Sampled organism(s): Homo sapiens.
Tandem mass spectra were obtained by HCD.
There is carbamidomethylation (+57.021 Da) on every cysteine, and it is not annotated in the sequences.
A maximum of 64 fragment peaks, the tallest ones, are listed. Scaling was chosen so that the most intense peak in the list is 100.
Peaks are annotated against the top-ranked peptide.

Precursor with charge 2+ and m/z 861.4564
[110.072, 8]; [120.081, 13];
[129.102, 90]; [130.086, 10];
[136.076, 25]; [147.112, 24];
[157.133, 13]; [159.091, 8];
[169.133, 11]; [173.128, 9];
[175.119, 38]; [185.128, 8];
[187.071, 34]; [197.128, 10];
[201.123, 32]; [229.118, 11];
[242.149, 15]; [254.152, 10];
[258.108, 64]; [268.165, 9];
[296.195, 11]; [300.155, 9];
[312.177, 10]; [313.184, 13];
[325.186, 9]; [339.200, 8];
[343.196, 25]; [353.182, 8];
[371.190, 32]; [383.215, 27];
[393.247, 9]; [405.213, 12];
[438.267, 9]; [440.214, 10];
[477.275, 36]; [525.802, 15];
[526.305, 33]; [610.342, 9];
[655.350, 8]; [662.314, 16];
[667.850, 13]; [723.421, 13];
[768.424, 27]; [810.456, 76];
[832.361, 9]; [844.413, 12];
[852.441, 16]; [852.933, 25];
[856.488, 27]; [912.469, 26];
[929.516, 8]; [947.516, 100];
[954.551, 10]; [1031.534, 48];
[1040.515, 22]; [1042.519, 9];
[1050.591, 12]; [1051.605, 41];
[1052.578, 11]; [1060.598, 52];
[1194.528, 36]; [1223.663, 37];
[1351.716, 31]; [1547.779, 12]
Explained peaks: y1 +R (175.119), y2 +H (312.177), y3 +A (383.215), y5 +NI (610.342), y6 +I (723.421), y7 +S (810.456), y8 +H (947.516), y9 +L (1060.598), y10 +Y (1223.663), y11 +Q (1351.716), y13^2+ +AI (768.424), b2 +GE (187.071), b3 +A (258.108), b4 +I (371.190), b6 +QY (662.314), b14 (1547.779), y11-17^2+ (667.850), b4-18 (353.182), a4 (343.196), internal AI-28 (157.133), internal SI-28 (173.128), internal AI (185.128), internal SI (201.123), internal IQ (242.149), internal AIQ (313.184), internal IQY (405.213), imm H (110.072), imm Y (136.076)
Proposed sequence: GEAIQYLHSINIAHR
Confidence: 99%
Modifications: none; Chemical formula: C76H120N24O22; Theoretical neutral mass: 1720.9009 Da; Precursor mass error: -1.5 ppm; Matched intensity: 53%; Bonds covered: 12 of 14; Species: Homo sapiens; Stretches of unproven order: G1-E2, N11-I12